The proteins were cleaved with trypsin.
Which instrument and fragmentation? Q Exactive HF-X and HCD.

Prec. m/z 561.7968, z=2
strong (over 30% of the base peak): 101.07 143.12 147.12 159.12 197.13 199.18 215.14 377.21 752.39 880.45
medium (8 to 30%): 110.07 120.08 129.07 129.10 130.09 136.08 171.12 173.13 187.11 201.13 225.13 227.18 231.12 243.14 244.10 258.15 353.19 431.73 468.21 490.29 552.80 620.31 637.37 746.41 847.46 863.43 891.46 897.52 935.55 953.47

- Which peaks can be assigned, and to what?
  immonium Q (101.07), immonium F (120.08), y(1)-H2O+ (129.10), y(1)-NH3+ (130.09), y(1)+ (147.12), a(2)+ (215.14), b(2)-H2O+ (225.13), b(2)+ (243.14), int(QD) (244.10), y(2)-H2O+ (258.15), b(3)-H2O+ (353.19), y(3)+ (377.21), y(7)-H2O++ (431.73), y(4)+ (490.29), parent-H2O++ (552.80), y(5)+ (637.37), y(6)+ (752.39), y(7)-NH3+ (863.43), y(7)+ (880.45)

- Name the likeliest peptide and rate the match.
  #1 EIQDFITEK - 99%

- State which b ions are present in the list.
  b2.

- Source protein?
  Lipoprotein (CNY62_08220, A0A1D2KKT3, Brochothrix thermosphacta), residues 257 to 265 (other genes whose proteins hold it: 1).